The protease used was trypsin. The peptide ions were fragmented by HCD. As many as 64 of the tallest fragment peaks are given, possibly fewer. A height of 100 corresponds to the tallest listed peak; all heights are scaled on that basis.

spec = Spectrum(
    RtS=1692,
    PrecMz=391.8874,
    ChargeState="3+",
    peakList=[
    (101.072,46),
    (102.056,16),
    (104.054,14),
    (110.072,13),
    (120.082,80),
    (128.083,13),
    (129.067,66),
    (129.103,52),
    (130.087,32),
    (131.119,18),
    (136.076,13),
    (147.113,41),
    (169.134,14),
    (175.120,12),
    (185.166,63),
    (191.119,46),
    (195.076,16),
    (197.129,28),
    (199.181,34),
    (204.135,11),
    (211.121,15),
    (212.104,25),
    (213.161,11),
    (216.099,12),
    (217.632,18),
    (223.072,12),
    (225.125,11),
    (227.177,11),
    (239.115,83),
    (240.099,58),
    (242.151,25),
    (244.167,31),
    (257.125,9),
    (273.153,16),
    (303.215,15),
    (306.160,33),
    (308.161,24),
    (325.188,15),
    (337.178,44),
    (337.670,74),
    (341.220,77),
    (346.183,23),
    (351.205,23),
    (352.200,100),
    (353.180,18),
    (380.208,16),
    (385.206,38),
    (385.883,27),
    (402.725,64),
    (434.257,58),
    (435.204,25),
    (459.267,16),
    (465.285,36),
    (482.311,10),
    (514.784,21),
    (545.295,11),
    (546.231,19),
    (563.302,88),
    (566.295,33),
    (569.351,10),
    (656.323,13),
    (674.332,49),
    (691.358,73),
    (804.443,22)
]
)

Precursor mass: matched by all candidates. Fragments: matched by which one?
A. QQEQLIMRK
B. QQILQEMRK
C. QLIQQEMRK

Answer: B

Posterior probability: 0.99
Ion assignments:
- y1, 147.113
- y2, 303.215
- y3, 434.257
- y3(2+), 217.632
- y4, 563.302
- y5, 691.358
- y5(2+), 346.183
- y6, 804.443
- y6(2+), 402.725
- y7(2+), 459.267
- b2, 257.125
- y1-18, 129.103
- y1-17, 130.087
- y5-17, 674.332
- y5-18(2+), 337.178
- y5-17(2+), 337.670
- y8-17(2+), 514.784
- b2-18, 239.115
- b2-17, 240.099
- b3-18, 352.200
- b3-17, 353.180
- b4-18, 465.285
- a1, 101.072
- p-18(3+), 385.883
- internal IL-28, 199.181
- internal IL, 227.177
- internal QI, 242.151
- imm E, 102.056
- imm M, 104.054